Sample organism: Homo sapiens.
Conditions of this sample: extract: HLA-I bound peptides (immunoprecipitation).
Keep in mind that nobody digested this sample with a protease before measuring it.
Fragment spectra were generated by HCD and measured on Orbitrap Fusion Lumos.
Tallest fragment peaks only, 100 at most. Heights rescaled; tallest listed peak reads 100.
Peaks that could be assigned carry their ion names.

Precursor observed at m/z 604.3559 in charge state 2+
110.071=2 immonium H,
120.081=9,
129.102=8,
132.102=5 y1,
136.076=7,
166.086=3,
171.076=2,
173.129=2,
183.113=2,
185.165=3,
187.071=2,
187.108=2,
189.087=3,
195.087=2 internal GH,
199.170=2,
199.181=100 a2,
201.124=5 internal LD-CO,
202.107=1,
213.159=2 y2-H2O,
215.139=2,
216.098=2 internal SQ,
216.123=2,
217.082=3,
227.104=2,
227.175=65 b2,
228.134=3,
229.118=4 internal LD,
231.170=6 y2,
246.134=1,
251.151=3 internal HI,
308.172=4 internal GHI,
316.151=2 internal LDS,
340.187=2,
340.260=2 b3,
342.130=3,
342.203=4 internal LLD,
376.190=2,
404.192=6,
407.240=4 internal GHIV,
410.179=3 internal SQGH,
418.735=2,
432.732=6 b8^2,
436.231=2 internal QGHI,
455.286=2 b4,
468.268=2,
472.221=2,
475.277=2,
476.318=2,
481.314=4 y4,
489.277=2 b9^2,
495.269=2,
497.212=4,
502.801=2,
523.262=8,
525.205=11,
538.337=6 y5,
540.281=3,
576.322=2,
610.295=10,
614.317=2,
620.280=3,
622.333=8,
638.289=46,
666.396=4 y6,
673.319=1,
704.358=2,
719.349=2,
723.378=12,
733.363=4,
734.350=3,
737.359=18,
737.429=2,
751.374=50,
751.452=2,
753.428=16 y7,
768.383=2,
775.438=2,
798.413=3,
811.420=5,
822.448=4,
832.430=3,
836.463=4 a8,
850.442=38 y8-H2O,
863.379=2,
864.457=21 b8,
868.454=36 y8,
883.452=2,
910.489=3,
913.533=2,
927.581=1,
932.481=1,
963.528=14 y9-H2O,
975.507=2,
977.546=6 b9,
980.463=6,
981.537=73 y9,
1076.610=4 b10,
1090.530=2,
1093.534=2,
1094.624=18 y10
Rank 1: ILLDSQGHIVL
P(correct): 99%
Runners-up: none
Mods: none | Mass error: +0.0 ppm | Backbone bonds with an ion: 10 of 10 | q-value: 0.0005 | Protein match: Serine/threonine-protein kinase Sgk1 (SGK1, O00141) | Residues: 228-238 | Species: Homo sapiens